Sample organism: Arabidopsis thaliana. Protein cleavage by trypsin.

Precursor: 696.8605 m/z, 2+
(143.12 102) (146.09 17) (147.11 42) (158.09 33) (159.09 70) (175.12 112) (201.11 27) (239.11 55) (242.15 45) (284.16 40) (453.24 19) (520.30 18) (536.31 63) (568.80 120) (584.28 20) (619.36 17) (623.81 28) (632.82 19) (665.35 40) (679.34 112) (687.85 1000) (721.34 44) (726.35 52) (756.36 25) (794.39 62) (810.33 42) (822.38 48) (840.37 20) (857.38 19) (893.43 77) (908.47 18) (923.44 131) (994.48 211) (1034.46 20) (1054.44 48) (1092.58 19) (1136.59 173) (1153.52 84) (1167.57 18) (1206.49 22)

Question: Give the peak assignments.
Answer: 175.12 is y1 | 536.31 is y4 | 665.35 is y5 | 794.39 is y6 | 923.44 is y7 | 994.48 is y8 | 1136.59 is y9 | 568.80 is y9²⁺ | 632.82 is y10²⁺ | 857.38 is b7 | 158.09 is y1-NH3 | 623.81 is y10-H2O²⁺ | 239.11 is b2-H2O | 453.24 is b4-NH3 | 840.37 is b7-NH3 | 687.85 is precursor-H2O²⁺

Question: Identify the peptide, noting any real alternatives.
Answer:
* QQK[+14.0157]AEEELFTR	90%

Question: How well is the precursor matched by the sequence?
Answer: The computed m/z is 696.8595; the error is therefore +1.4 ppm.

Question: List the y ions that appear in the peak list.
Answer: y1, y4, y5, y6, y7, y8, y9 and y10.

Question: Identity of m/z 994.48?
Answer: The ion y8 gives the peak at m/z 994.48; it corresponds to the last 8 residues (AEEELFTR), charge 1+.